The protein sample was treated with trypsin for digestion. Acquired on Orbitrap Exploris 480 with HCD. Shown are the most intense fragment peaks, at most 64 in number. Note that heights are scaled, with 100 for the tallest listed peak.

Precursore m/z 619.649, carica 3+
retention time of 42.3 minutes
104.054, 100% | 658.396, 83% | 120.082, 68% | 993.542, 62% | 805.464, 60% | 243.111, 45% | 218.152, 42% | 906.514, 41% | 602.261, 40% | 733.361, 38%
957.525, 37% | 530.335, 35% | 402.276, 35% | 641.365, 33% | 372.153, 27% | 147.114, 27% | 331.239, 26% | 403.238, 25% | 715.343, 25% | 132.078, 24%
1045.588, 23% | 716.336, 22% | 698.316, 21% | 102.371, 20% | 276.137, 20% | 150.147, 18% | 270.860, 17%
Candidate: NQEFTLMSTFQQALAK
How sure: 0.99
Mods: none
Elemental formula: C82H129N21O26S
Monoisotopic mass: 1855.9138 Da
Bonds covered: 12 of 15
Observed mass: 1855.925 Da
Order taken from the database: N1-Q2, F4-L6
Explained peaks: y1 (147.114) | y2 (218.152) | y3 (331.239) | y4 (402.276) | y5 (530.335) | y6 (658.396) | y7 (805.464) | y7(2+) (403.238) | y8 (906.514) | y9 (993.542) | b2 (243.111) | b3 (372.153) | b6 (733.361) | y6-NH3 (641.365) | b5-H2O (602.261) | b6-H2O (715.343) | b6-NH3 (716.336) | internal FQ (276.137) | immonium M (104.054) | immonium F (120.082)